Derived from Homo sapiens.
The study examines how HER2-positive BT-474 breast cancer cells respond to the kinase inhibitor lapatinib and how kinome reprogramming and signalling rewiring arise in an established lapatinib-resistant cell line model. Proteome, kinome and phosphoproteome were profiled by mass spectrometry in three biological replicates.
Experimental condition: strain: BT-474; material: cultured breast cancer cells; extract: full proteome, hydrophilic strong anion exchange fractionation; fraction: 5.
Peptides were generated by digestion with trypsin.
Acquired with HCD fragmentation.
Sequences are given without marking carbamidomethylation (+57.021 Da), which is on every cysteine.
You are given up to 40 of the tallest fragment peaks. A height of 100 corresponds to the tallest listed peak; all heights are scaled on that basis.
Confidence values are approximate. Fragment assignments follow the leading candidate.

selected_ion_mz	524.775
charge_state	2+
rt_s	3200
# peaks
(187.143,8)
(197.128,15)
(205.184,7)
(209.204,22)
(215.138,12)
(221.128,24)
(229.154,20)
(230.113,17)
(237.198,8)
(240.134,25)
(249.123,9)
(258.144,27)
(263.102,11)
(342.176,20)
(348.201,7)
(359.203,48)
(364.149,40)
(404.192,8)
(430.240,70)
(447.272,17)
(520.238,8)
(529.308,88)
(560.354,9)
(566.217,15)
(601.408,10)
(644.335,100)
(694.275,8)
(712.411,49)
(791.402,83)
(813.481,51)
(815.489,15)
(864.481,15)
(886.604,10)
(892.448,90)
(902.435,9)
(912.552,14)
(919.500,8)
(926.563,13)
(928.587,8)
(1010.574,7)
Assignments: 359.203 = y3, 430.240 = y4, 529.308 = y5, 644.335 = y6, 791.402 = y7, 892.448 = y8, 258.144 = b2, 520.238 = b4, 342.176 = y3-NH3, 240.134 = b2-H2O, 221.128 = TF-CO internal, 249.123 = TF internal, 263.102 = FD internal, 364.149 = TFD internal
Peptide call: [+43.0058]-ITFDVAPSR - 99%
Modified residues: carbamylation on the N-terminus
Chemical formula: C46H73N13O15
Cleavages seen: 6 of 8